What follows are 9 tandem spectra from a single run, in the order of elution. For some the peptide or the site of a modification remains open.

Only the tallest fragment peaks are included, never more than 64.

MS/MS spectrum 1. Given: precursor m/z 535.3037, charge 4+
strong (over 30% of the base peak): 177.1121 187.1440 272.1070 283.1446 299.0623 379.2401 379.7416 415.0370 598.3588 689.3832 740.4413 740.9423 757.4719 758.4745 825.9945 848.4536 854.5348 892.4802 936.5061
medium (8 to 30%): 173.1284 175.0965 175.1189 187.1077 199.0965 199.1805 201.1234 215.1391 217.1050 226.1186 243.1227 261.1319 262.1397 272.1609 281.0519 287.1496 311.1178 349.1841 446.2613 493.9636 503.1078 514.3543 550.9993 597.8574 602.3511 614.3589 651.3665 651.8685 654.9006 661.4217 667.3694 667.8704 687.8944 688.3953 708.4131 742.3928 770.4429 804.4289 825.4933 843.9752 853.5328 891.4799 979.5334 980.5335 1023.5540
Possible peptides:
#1 KYSQTIIKSFHISGVALDK as its M+3 isotope (more likely than not)
Labelled peaks: [(689.3832, "y7"), (667.8704, "b11^2+i"), (262.1397, "y2"), (651.8685, "y12^2+i"), (651.3665, "y12^2"), (602.3511, "y6"), (446.2613, "y4"), (667.3694, "b11^2")]

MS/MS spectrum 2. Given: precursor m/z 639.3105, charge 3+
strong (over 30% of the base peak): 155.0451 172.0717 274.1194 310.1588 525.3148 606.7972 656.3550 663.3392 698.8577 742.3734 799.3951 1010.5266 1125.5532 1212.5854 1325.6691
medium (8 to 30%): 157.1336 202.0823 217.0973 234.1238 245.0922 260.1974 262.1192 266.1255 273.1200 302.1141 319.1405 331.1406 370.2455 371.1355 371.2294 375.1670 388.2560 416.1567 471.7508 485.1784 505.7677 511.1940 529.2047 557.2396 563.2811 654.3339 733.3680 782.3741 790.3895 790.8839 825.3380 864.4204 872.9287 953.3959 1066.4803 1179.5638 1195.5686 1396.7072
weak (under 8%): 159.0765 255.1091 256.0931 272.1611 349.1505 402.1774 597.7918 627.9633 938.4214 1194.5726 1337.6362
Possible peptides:
#1 GNFNSALSDK[+226.0776]MHQLK (highly likely)
Share of listed intensity explained: 79%
Taxon: Drosophila melanogaster
Order not shown by the fragments: G1-N2, L14-K15
Labelled peaks: [(1212.5854, "y8"), (606.7972, "y8^2"), (663.3392, "y9^2"), (742.3734, "y11^2"), (172.0717, "b2"), (525.3148, "y4"), (698.8577, "y10^2"), (799.3951, "y12^2"), (656.3550, "y5"), (155.0451, "b2-NH3"), (1125.5532, "y7"), (1010.5266, "y6"), (1325.6691, "y9"), (790.8839, "y12-NH3^2"), (388.2560, "y3"), (260.1974, "y2"), (262.1192, "NF internal"), (202.0823, "NS internal"), (273.1200, "NSA internal"), (505.7677, "y6^2"), (872.9287, "y13^2"), (563.2811, "y7^2"), (302.1141, "b3-NH3"), (733.3680, "y11-H2O^2"), (371.2294, "y3-NH3"), (319.1405, "b3"), (864.4204, "y13-NH3^2"), (370.2455, "y3-H2O"), (234.1238, "NF-CO internal"), (557.2396, "SDK[+226.0776] internal"), (654.3339, "y9-H2O^2"), (790.3895, "y12-H2O^2"), (266.1255, "HQ internal"), (1396.7072, "y10"), (1195.5686, "y8-NH3"), (416.1567, "b4-NH3"), (331.1406, "FNS-H2O internal"), (349.1505, "FNS internal"), (272.1611, "SAL internal"), (597.7918, "y8-H2O^2"), (1194.5726, "y8-H2O"), (255.1091, "NSA-H2O internal"), (159.0765, "SA internal")]

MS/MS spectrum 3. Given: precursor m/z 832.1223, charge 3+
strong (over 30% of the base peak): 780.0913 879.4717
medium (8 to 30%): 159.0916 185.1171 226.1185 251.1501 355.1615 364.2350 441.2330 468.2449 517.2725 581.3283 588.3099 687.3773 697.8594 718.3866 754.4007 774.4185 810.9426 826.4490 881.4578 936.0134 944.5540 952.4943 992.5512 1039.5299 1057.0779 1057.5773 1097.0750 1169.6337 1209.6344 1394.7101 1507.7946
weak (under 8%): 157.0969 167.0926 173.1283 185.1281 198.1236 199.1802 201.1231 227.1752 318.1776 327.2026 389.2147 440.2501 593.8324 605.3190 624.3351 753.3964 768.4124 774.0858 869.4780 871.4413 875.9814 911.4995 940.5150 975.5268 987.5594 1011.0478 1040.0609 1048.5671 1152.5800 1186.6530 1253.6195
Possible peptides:
#1 GVPQEIIHLIGQGISAH[+57.0215]VAGAAGNK (more likely than not)
Labelled peaks: [(780.0913, "y23^3"), (879.4717, "y18^2"), (588.3099, "y7"), (468.2449, "PQEI internal"), (226.1185, "PQ internal"), (355.1615, "PQE internal"), (1039.5299, "y11"), (1169.6337, "y23^2"), (1394.7101, "y15"), (754.4007, "y16^2"), (697.8594, "y15^2"), (1057.5773, "y21^2+i"), (936.0134, "y19^2"), (881.4578, "y9"), (687.3773, "y8"), (718.3866, "PQEIIH internal"), (810.9426, "y17^2"), (581.3283, "PQEII internal"), (441.2330, "y9^2"), (517.2725, "y6"), (992.5512, "y20^2"), (826.4490, "prec-NH3^3"), (364.2350, "IIH internal"), (1057.0779, "y21^2"), (1209.6344, "y13"), (1507.7946, "y16"), (251.1501, "IH internal"), (952.4943, "y10"), (318.1776, "y3"), (227.1752, "II internal"), (605.3190, "y13^2"), (987.5594, "b9"), (173.1283, "IS-CO internal"), (198.1236, "PQ-CO internal"), (199.1802, "II-CO internal"), (201.1231, "IS internal"), (157.0969, "b2"), (389.2147, "y4"), (624.3351, "b6"), (1048.5671, "y21-NH3^2")]

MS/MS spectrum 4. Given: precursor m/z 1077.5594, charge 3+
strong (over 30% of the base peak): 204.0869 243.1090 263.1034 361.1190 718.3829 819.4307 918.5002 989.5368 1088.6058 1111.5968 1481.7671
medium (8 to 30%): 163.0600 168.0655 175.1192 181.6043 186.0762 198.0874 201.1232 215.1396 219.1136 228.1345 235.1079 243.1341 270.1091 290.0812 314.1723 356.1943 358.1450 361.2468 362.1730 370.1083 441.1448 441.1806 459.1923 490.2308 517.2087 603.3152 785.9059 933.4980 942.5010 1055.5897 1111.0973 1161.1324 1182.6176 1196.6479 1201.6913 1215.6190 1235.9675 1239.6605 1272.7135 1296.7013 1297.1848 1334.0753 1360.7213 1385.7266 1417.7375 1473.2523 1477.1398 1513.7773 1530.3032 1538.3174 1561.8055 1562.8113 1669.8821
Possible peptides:
#1 [+57.0215]-GQLSNSGKLLC[+57.0215]GLGAGVC[+57.0215]EAIVAVTPMETIK (about even)
Labelled peaks: [(718.3829, "y6"), (1088.6058, "y10"), (989.5368, "y9"), (819.4307, "y7"), (243.1090, "b2"), (361.1190, "C[+57.0215]EA internal"), (918.5002, "y8"), (1201.6913, "y11"), (1385.7266, "b13"), (228.1345, "GLG internal"), (1055.5897, "b10"), (356.1943, "b3"), (314.1723, "EAI internal"), (459.1923, "TPME internal"), (1562.8113, "y14+i"), (215.1396, "TI internal"), (1561.8055, "y14"), (1215.6190, "b11"), (290.0812, "C[+57.0215]E internal"), (361.2468, "y3"), (358.1450, "PME internal"), (1513.7773, "b15"), (603.3152, "y5-H2O"), (1669.8821, "b17"), (785.9059, "b16^2"), (942.5010, "b9"), (201.1232, "LS internal")]

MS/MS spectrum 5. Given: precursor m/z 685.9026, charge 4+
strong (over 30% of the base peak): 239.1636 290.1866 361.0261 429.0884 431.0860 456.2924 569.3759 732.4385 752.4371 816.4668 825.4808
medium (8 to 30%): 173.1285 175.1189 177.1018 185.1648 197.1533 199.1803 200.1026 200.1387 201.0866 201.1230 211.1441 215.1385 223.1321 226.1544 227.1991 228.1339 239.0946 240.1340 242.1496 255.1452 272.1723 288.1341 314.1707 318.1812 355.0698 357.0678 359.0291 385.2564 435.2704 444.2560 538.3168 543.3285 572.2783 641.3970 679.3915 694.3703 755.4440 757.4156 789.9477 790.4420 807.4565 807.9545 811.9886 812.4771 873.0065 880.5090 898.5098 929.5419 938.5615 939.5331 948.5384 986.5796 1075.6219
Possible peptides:
#1 [+57.0215]-FIPKNVIATRAQLIGDTIYLALPR (more likely than not)
Labelled peaks: [(732.4385, "y6"), (456.2924, "y4"), (290.1866, "a2"), (569.3759, "y5"), (177.1018, "a1"), (175.1189, "y1"), (755.4440, "b13^2"), (948.5384, "b17^2"), (385.2564, "y3"), (939.5331, "b17-H2O^2"), (255.1452, "y2-NH3"), (543.3285, "b4"), (811.9886, "b14^2"), (318.1812, "b2"), (272.1723, "y2"), (435.2704, "b7^2"), (929.5419, "y8-NH3")]

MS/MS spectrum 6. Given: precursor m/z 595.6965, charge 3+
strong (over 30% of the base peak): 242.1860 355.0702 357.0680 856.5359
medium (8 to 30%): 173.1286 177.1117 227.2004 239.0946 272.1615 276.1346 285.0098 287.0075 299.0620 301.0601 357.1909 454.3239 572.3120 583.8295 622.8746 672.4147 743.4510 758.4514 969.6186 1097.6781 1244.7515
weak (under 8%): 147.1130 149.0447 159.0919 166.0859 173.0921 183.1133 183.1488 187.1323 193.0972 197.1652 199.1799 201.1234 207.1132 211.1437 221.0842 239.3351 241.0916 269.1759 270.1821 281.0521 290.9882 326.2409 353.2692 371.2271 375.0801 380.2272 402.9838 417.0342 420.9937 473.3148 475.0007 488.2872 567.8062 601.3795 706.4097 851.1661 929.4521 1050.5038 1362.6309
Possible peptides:
#1 [+57.0215]-LVTAVFQILAAQLKGR (about even)
Labelled peaks: [(242.1860, "a2"), (856.5359, "y8"), (672.4147, "y6"), (743.4510, "y7"), (969.6186, "y9"), (758.4514, "y14^2"), (1097.6781, "y10"), (622.8746, "y11^2"), (1244.7515, "y11"), (272.1615, "VTA internal"), (601.3795, "y5"), (270.1821, "b2"), (488.2872, "VFQI internal"), (371.2271, "b3"), (473.3148, "y4")]

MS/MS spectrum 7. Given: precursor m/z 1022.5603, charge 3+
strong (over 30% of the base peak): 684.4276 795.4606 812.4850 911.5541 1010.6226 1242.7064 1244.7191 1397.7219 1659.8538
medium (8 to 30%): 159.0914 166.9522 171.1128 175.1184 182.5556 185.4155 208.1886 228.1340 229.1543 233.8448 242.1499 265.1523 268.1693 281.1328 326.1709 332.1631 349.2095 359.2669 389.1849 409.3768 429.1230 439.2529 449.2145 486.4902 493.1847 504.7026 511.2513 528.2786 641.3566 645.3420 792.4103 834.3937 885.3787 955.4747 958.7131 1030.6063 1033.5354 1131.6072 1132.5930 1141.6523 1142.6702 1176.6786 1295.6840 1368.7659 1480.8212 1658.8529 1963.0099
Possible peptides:
#1 AVATNAIKFLFGGLSGM[+15.9949]GATMVVQPLDLVK as its M+1 isotope (highly likely)
Share of listed intensity explained: 45%
Taxon: Drosophila melanogaster
Order not shown by the fragments: A1-V2, T4-A6, K8-F11, G12-A19, P25-D27, L28-K30
Labelled peaks: [(684.4276, "y6"), (911.5541, "y8"), (1242.7064, "y11"), (1010.6226, "y9"), (795.4606, "y7-NH3"), (812.4850, "y7"), (326.1709, "PLD internal"), (641.3566, "b7"), (528.2786, "b6"), (332.1631, "TMV internal"), (1176.6786, "b11"), (1141.6523, "y10"), (171.1128, "b2"), (228.1340, "GGL internal"), (439.2529, "PLDL internal"), (511.2513, "b6-NH3"), (242.1499, "b3"), (359.2669, "y3"), (229.1543, "y2-NH3")]

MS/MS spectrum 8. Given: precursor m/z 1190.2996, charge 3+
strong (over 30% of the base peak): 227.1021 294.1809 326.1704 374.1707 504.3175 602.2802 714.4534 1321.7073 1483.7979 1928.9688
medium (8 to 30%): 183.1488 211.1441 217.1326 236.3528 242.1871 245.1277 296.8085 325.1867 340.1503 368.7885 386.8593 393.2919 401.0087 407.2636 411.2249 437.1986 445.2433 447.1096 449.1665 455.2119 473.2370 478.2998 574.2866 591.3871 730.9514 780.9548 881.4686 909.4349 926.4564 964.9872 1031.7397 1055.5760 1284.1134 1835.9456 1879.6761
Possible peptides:
#1 FPEVEPLNPPVLAISEVTFRYNPEDPLPIFK as its M+1 isotope (highly likely)
Share of listed intensity explained: 73%
Order not shown by the fragments: F1-P2, P6-N8, P9-E16, V17-N22, P23-D25, P26-L27, F30-K31
Labelled peaks: [(714.4534, "y6"), (504.3175, "y4"), (1321.7073, "y23^2"), (602.2802, "b5"), (294.1809, "y2"), (227.1021, "PE internal"), (374.1707, "b3"), (326.1704, "PEV internal"), (1483.7979, "y26^2"), (455.2119, "PEVE internal"), (926.4564, "b8"), (183.1488, "PL-CO internal"), (445.2433, "a4"), (245.1277, "b2"), (325.1867, "PLN internal"), (211.1441, "PL internal"), (1835.9456, "y15"), (217.1326, "a2"), (473.2370, "b4"), (574.2866, "a5"), (1055.5760, "y9"), (478.2998, "PPVLA internal"), (909.4349, "b8-NH3"), (407.2636, "y3"), (591.3871, "PPVLAI internal")]

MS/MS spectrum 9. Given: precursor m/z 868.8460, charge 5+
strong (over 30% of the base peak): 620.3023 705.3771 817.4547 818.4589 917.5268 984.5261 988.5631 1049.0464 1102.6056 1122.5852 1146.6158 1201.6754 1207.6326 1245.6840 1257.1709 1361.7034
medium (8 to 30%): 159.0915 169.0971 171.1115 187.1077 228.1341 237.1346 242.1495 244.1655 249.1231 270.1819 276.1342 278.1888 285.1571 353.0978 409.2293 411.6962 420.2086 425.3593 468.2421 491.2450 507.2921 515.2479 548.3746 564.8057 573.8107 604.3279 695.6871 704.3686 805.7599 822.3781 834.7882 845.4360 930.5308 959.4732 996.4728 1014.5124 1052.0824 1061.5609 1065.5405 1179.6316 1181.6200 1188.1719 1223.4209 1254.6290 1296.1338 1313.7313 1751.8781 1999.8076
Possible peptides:
#1 FQSSAVMALQEASEAYLVGLFEDTNLC[+57.0215]AIHAKRVTIMPK as its M+1 isotope (highly likely)
Share of listed intensity explained: 23%
Taxon: Drosophila melanogaster
Order not shown by the fragments: F1-Q2, S3-V6, M7-A8, L9-L17, G19-L20, D23-M37, P38-K39
Labelled peaks: [(1207.6326, "y21^2"), (1122.5852, "y19^2"), (984.5261, "y17^2"), (1049.0464, "y18^2"), (620.3023, "b6"), (1257.1709, "y22^2"), (270.1819, "LVG internal"), (822.3781, "b8"), (276.1342, "b2"), (244.1655, "y2")]

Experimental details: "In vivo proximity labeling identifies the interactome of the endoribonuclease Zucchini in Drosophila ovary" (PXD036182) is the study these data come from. Taxonomy: Drosophila melanogaster. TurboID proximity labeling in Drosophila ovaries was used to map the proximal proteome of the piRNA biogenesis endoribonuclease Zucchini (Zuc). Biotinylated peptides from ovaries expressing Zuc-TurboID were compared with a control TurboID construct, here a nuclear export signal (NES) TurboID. Sample details: material: ovary; genotype: transgenic Zucchini-TurboID; treatment: bait: Zucchini-TurboID; extract: streptavidin-enriched biotinylated peptides. The sample was digested using trypsin. Setup: Orbitrap Eclipse, HCD.